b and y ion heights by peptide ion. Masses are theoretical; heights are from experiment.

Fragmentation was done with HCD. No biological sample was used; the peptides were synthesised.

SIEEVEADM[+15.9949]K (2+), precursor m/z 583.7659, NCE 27
147.113 : 3 y1+, 201.123 : 57 b2+, 294.148 : 18 y2+
330.166 : 16 b3+, 354.665 : 6 y6++, 409.175 : 12 y3+
459.209 : 15 b4+, 480.212 : 28 y4+, 483.708 : 5 y8++
540.250 : 5 y9++, 558.277 : 4 b5+, 609.255 : 43 y5+
687.320 : 1 b6+, 708.323 : 34 y6+, 837.366 : 37 y7+
966.408 : 100 y8+

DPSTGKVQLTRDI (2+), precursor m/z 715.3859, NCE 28
300.119 : 1 b3+, 403.230 : 1 y3+, 504.278 : 2 y4+
565.830 : 4 y10++, 586.283 : 2 b6+, 592.325 : 4 b11++
609.346 : 7 y11++, 617.362 : 2 y5+, 649.839 : 4 b12++
657.872 : 100 y12++, 685.352 : 2 b7+, 745.420 : 5 y6+
844.489 : 6 y7+, 972.584 : 1 y8+, 1029.605 : 4 y9+
1130.653 : 2 y10+, 1217.685 : 2 y11+

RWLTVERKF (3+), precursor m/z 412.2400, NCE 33
166.086 : 49 y1+, 225.645 : 6 y3++, 279.163 : 6 b4++
294.181 : 10 y2+, 339.700 : 8 y5++, 343.188 : 43 b2+
390.224 : 5 y6++, 450.282 : 21 y3+, 456.272 : 85 b3+
471.269 : 7 b7++, 535.317 : 15 b8++, 557.319 : 46 b4+
579.325 : 100 y4+, 656.388 : 4 b5+, 678.393 : 72 y5+
779.441 : 34 y6+, 785.430 : 5 b6+, 892.525 : 3 y7+

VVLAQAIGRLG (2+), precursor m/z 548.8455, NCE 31
189.123 : 4 y2+, 199.144 : 100 b2+, 258.169 : 2 y5++
312.228 : 44 b3+, 345.224 : 6 y3+, 357.716 : 12 y7++
383.265 : 15 b4+, 393.235 : 4 y8++, 402.246 : 49 y4+
449.777 : 7 y9++, 454.787 : 7 b9++, 499.311 : 2 y10++
511.324 : 5 b5+, 515.330 : 41 y5+, 582.361 : 8 b6+
586.367 : 72 y6+, 695.445 : 1 b7+, 714.426 : 73 y7+
785.463 : 82 y8+, 898.547 : 85 y9+, 908.568 : 4 b9+
997.615 : 5 y10+

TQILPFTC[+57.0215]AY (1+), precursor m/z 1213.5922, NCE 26
230.114 : 5 b2+, 343.198 : 14 b3+, 413.149 : 2 y3+
456.282 : 8 b4+, 514.197 : 4 y4+, 553.334 : 1 b5+
700.403 : 4 b6+, 758.318 : 100 y6+, 801.451 : 6 b7+
871.402 : 18 y7+, 961.481 : 5 b8+, 984.486 : 2 y8+
1032.518 : 7 b9+

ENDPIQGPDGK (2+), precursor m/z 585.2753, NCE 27
147.113 : 2 y1+, 204.134 : 15 y2+, 244.093 : 9 b2+
319.161 : 2 y3+, 359.120 : 11 b3+, 406.219 : 43 y8++
416.214 : 13 y4+, 456.173 : 2 b4+, 463.733 : 10 y9++
473.235 : 100 y5+, 520.754 : 1 y10++, 569.257 : 4 b5+
601.294 : 38 y6+, 697.315 : 4 b6+, 714.378 : 11 y7+
754.337 : 2 b7+, 811.431 : 65 y8+, 926.458 : 21 y9+

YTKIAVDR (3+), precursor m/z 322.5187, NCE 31
175.119 : 94 y1+, 195.111 : 5 y3++, 265.118 : 2 b2+
290.146 : 39 y2+, 351.219 : 8 y6++, 389.214 : 39 y3+
393.213 : 2 b3+, 401.743 : 4 y7++, 460.251 : 78 y4+
506.297 : 3 b4+, 573.336 : 100 y5+, 701.430 : 2 y6+

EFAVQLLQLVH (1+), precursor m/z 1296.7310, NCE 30
156.077 : 39 y1+, 255.145 : 24 y2+, 348.155 : 38 b3+
368.229 : 20 y3+, 447.224 : 26 b4+, 496.288 : 32 y4+
575.282 : 38 b5+, 609.372 : 31 y5+, 688.366 : 100 b6+
722.456 : 19 y6+, 801.451 : 78 b7+, 850.515 : 13 y7+
929.509 : 53 b8+, 949.583 : 8 y8+, 1042.593 : 60 b9+
1141.662 : 17 b10+

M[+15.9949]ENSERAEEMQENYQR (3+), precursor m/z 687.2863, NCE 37
175.119 : 49 y1+, 277.085 : 13 b2+, 303.178 : 20 y2+
466.241 : 23 y3+, 482.195 : 4 b8++, 546.717 : 5 b9++
580.284 : 60 y4+, 709.326 : 68 y5+, 727.328 : 22 y11++
791.849 : 10 y12++, 835.365 : 60 y13++, 837.385 : 56 y6+
892.387 : 100 y14++, 956.908 : 32 y15++, 968.425 : 32 y7+
1092.426 : 23 b9+, 1097.468 : 22 y8+, 1223.467 : 6 b10+
1226.511 : 15 y9+, 1297.548 : 15 y10+

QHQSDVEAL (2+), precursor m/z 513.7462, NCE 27
132.102 : 100 y1+, 203.139 : 75 y2+, 348.159 : 15 b6++
412.680 : 39 b7++, 596.242 : 31 b5+, 695.311 : 54 b6+
824.353 : 83 b7+

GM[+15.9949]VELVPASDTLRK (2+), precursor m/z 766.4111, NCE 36
147.113 : 2 y1+, 205.064 : 23 b2+, 304.133 : 12 b3+
433.175 : 10 b4+, 444.251 : 3 y8++, 517.346 : 11 y4+
546.259 : 8 b5+, 645.328 : 1 b6+, 719.405 : 2 y6+
742.380 : 2 b7+, 790.442 : 2 y7+, 887.495 : 100 y8+
986.563 : 20 y9+, 1099.647 : 12 y10+, 1228.690 : 9 y11+
1327.758 : 4 y12+